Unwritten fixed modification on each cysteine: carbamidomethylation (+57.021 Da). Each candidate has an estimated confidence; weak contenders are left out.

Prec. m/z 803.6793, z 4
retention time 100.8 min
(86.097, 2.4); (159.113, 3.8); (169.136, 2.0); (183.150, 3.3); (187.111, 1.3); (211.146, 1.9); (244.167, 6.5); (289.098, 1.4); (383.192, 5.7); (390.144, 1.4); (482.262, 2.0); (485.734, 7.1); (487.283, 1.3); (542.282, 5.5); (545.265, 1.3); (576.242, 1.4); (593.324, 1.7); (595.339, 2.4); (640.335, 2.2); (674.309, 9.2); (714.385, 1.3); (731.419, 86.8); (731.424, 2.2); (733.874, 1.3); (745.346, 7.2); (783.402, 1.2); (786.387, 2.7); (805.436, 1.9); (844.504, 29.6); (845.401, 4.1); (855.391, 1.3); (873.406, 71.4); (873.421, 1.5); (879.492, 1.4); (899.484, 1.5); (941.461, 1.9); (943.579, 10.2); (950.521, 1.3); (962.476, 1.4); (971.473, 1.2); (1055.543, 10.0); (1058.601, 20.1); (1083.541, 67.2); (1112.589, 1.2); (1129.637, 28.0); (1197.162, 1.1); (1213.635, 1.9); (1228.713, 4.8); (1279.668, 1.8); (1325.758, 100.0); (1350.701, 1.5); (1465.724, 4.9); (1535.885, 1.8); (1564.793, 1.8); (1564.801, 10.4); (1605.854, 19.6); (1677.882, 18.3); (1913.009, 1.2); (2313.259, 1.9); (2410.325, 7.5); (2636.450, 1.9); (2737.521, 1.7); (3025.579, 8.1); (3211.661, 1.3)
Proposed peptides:
1) SVCQTPIIVALDYPTRDAALKLADQLDPK [high, 90%]
PTMs: only the fixed ones
Precursor mass error: -2.4 ppm
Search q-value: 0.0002
From protein: Orotidine 5'-phosphate decarboxylase (pyrF, C3K758)
Taxon: Pseudomonas fluorescens
Observed mass: 3210.688 Da
Residues the ladder does not order: S1-V2, C3-Q4, P6-I7, I8-K21, A23-D27, P28-K29
Fragment ions: 86.097 (L/I immonium), 159.113 (a2+), 187.111 (b2+), 244.167 (y2+), 576.242 (b5+), 786.387 (b7+), 879.492 (y24+++), 899.484 (y8+), 1213.635 (b22++), 1279.668 (b12-H2O+), 2313.259 (b21+), 2636.450 (y24+), 2737.521 (y25+), 3025.579 (y27+)

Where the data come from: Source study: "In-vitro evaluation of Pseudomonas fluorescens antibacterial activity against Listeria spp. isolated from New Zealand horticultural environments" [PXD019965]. Sample from Pseudomonas fluorescens. Sample conditions: material: cells; medium: BHI broth; time: 24 h growth; extract: whole-cell lysate, tryptic digest. The digesting enzyme was trypsin. Spectra were acquired on TripleTOF 6600.